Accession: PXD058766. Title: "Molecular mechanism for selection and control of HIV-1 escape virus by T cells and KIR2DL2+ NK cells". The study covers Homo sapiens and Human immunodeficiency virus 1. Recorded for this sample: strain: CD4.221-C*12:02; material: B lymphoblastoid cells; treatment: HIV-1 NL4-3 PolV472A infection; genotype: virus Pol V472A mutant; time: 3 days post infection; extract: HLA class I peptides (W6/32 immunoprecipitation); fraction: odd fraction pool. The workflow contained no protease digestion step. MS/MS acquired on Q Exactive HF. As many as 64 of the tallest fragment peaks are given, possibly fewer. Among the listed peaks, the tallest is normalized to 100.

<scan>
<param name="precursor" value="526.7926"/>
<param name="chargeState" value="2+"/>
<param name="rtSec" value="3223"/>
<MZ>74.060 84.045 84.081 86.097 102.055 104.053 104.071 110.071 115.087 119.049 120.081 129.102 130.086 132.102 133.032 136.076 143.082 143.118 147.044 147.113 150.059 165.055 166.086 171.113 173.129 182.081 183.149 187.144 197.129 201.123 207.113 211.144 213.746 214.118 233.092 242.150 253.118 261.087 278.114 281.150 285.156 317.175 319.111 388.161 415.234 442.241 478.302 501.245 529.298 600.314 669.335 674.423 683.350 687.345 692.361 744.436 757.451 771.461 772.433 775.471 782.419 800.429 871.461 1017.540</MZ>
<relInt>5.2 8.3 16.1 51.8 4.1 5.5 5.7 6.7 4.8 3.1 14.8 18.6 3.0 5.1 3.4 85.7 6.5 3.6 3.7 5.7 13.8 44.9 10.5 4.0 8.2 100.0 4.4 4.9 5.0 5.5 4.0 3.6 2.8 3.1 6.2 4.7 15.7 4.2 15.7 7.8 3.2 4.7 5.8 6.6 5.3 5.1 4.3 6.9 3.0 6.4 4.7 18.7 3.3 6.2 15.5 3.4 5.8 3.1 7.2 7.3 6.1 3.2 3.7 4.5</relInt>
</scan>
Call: YNTPVFAIK
Est. probability: 0.98
Monoisotopic mass: 1051.5702 Da | Mass error: +0.4 ppm | Intensity explained: 38% | Neutral mass: 1051.571 Da
Identified fragments: 147.113 (y1), 478.302 (y4), 674.423 (y6), 775.471 (y7), 278.114 (b2), 129.102 (y1-H2O), 130.086 (y1-NH3), 261.087 (b2-NH3), 415.234 (int. PVFA), 74.060 (imm(T)), 84.081 (imm(K-NH3)), 86.097 (imm(L/I)), 120.081 (imm(F)), 136.076 (imm(Y))